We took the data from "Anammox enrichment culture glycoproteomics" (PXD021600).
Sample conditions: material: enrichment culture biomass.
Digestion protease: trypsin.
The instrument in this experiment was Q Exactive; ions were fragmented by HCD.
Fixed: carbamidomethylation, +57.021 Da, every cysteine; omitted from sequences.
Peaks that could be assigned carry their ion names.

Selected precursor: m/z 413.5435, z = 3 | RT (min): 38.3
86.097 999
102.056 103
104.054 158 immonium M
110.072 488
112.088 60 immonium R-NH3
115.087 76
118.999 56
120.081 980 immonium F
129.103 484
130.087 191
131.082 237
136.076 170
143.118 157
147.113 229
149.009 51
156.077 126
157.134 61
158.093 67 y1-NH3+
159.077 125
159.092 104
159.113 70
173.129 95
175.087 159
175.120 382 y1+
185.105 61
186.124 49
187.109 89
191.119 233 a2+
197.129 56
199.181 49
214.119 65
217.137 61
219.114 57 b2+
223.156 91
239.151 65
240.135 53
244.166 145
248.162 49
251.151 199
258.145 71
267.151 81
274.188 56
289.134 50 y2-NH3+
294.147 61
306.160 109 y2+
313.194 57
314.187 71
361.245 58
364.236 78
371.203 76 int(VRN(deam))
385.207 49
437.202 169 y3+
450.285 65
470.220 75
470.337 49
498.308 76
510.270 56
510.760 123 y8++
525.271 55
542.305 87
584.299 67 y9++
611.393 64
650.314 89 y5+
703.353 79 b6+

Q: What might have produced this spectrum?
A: AFVRN(deam)NVMMR - 85%; else AFVRNN(deam)VMMR - 15%
The peaks do not settle the modification site.

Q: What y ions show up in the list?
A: y1, y2, y3, y5, y8 and y9.

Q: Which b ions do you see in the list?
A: b2 and b6.

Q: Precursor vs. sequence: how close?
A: Calculated m/z 413.5426 implies an error of +2.2 ppm.

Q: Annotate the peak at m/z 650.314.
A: m/z 650.314 = y5+; the last 5 residues (NVMMR), charge 1+.